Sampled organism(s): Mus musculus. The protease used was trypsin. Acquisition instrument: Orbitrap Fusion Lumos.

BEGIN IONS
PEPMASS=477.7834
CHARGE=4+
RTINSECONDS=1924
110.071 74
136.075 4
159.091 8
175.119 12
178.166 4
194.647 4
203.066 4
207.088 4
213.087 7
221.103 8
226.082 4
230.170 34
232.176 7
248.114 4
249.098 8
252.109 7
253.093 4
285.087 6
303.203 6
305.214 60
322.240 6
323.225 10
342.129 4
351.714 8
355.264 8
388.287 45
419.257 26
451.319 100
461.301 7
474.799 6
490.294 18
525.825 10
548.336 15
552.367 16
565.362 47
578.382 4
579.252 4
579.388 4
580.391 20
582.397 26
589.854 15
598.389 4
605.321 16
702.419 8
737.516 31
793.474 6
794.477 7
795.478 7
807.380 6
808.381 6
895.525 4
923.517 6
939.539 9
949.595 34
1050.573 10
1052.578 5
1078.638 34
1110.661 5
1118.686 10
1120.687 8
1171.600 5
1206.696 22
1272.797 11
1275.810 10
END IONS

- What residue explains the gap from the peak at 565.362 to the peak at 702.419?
  The step is 137.057; histidine (H) has residue mass 137.059 and matches it.

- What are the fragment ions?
  451.32: y1 | 110.07: imm H | 305.21: whole tag | 565.36: y2 | 949.60: b3 | 1078.64: b4 | 737.52: b1 | 1206.70: b5 | 548.34: y2-NH3 | 702.42: y3 | 351.71: y3++ | 252.11: internal-HN | 213.09: internal-PD | 1171.60: y7 | 342.13: internal-PDE

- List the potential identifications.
  [+304.2071]-K[+304.2071]PDEQHNK[+304.2071], probability 99%

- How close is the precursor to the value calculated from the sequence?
  theoretical_mz=477.7834; error=-0.1 ppm.

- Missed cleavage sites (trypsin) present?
  It has none.

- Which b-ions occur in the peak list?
  b1, b3, b4 and b5.

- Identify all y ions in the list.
  y1, y2, y3 and y7.